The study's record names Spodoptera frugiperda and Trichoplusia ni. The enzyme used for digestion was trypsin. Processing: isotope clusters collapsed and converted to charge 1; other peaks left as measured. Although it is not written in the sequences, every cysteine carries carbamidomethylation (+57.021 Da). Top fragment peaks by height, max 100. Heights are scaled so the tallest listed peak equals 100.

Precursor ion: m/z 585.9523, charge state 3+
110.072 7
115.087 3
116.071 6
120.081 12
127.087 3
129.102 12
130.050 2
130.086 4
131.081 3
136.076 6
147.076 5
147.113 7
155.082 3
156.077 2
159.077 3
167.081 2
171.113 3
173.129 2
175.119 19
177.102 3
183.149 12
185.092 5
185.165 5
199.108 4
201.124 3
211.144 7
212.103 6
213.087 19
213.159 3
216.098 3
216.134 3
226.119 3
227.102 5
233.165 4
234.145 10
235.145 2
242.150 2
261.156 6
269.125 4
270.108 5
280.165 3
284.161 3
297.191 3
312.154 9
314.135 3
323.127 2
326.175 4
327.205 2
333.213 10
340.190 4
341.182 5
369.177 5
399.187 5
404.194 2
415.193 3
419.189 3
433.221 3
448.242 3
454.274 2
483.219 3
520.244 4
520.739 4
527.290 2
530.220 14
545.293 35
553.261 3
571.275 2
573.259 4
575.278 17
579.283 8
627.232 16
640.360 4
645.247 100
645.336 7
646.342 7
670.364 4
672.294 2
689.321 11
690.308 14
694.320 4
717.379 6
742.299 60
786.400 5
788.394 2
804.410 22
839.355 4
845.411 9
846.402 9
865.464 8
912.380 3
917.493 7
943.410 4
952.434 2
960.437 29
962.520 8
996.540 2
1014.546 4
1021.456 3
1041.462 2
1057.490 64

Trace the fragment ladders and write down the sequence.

With a charge of 3+, the precursor at m/z 585.9523 amounts to 1754.835 Da as a neutral molecule.

y ions read from the C-terminal end; the starting point is water plus a proton (19.018):
y1 147.113: +128.095 = K
y2 234.145: +87.032 = S
y3 333.213: +99.068 = V
y4 448.242: +115.029 = D
y5 545.293: +97.051 = P
y6 646.342: +101.049 = T
y7 717.379: +71.037 = A
y8 804.410: +87.031 = S
y9 917.493: +113.083 = L/I
y10 1014.546: +97.053 = P
Last y ion to whole peptide (MH+): 741.30 = residues left unassigned

b ions read from the N-terminal end; the starting point is a proton (1.007):
b? 415.193: +414.186 = residues left unassigned
b? 530.220: +115.027 = D
b? 645.247: +115.027 = D
b? 742.299: +97.052 = P
b? 839.355: +97.056 = P
b? 952.434: +113.079 = L/I

What the steps support is <gap 414.186>DDPPLSATPDVSK; they leave the rest open. Each L may be isoleucine.

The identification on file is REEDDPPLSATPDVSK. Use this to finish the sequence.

414.186: REE, 414.186 by calculation
The peptide's calculated mass is 1754.832 Da.

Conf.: 99%
Fragment matches:
645.247 b5
742.299 b6
545.293 y5
804.410 y8
213.087 int. DP
627.232 b5-H2O
530.220 b4
183.149 int. PL-CO
129.102 y1-H2O
333.213 y3
234.145 y2
312.154 int. PDV
147.113 y1
646.342 y6
211.144 int. PL
917.493 y9
717.379 y7
185.092 int. DP-CO
786.400 y8-H2O
399.187 int. PDVS
130.086 y1-NH3
1014.546 y10
839.355 b7
199.108 int. TP
269.125 b2-NH3
415.193 b3
159.077 int. SA
314.135 int. TPD
131.081 int. SA-CO
448.242 y4
201.124 int. LS
216.134 y2-H2O
171.113 int. TP-CO
1021.456 b9-H2O
323.127 b5++
952.434 b8
173.129 int. LS-CO
996.540 y10-H2O